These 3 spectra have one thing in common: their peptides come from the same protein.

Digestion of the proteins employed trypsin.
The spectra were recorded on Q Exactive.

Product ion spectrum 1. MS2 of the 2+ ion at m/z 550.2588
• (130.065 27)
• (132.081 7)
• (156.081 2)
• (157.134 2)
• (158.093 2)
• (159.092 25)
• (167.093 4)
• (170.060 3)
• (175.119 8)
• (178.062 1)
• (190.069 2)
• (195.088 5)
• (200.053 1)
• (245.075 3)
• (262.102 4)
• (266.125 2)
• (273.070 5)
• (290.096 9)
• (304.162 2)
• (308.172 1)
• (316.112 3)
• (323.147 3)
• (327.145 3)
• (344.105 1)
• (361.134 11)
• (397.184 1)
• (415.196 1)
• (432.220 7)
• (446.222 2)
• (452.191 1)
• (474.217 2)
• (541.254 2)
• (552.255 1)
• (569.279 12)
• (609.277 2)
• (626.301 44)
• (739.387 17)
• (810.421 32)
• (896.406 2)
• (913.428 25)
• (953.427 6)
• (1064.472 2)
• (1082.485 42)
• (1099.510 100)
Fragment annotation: 1099.510 precursor, 626.301 y(5), 810.421 y(7), 913.428 y(8), 159.092 imm W, 739.387 y(6), 569.279 y(4), 361.134 b(3), 290.096 b(2), 175.119 y(1), 432.220 y(3), 195.088 internal GH, 262.102 a(2), 167.093 internal GH-CO, 323.147 internal GHQ, 158.093 y(1)-NH3, 446.222 a(4), 896.406 y(8)-NH3, 304.162 y(2), 609.277 y(5)-NH3, 266.125 internal HQ, 541.254 precursor-H2O^2, 474.217 b(4), 552.255 y(4)-NH3, 308.172 internal IGH, 452.191 internal GHQE, 415.196 y(3)-NH3
Leading candidate: WCAIGHQER
Conf.: 99%
Next best: none

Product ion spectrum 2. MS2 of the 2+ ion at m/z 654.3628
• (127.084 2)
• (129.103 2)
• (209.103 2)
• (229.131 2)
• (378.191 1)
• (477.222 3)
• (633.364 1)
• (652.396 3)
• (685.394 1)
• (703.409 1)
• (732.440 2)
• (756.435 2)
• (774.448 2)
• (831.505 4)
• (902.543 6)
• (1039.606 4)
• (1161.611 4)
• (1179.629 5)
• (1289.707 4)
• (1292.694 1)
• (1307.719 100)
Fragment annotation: 1307.719 precursor, 902.543 y(8), 831.505 y(7), 1161.611 b(11), 1039.606 y(9), 477.222 b(5), 129.103 y(1)-H2O, 732.440 y(6), 633.364 y(5)
Leading candidate: GPNHAVVSRKDK
Conf.: 99%
Next best: none

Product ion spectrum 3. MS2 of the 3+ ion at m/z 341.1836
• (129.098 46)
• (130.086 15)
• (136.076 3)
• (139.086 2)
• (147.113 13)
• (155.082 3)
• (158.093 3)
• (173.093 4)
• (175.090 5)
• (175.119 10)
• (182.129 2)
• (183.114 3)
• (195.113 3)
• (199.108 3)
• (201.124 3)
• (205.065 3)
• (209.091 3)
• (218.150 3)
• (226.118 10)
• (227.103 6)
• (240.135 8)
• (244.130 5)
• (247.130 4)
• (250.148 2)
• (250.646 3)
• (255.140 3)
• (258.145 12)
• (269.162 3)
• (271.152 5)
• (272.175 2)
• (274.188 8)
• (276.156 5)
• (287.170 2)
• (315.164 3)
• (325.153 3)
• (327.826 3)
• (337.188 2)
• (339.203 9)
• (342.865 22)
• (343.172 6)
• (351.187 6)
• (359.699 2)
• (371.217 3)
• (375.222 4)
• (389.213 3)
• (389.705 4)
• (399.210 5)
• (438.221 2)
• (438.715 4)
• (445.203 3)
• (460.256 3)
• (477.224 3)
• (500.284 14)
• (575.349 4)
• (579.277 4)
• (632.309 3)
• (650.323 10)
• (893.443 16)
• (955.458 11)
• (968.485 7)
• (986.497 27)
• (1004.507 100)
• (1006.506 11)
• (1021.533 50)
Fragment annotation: 1021.533 precursor, 893.443 y(8), 130.086 y(1)-NH3, 147.113 y(1), 258.145 y(2)-H2O, 650.323 y(6), 226.118 b(2)-H2O, 227.103 b(2)-NH3, 244.130 b(2), 276.156 y(2), 579.277 y(5), 438.715 y(8)-NH3^2, 389.705 y(7)^2, 375.222 y(3), 632.309 y(6)-H2O, 315.164 internal DKA, 438.221 b(8)^2
Leading candidate: KDKATCVEK
Conf.: 99%
Next best: none

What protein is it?
Serotransferrin (TF, Q29443, Bos taurus).

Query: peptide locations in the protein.
WCAIGHQER (366-374), GPNHAVVSRKDK (608-619), KDKATCVEK (617-625).

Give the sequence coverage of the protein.
Coverage by residue: 27 of 704 (4%).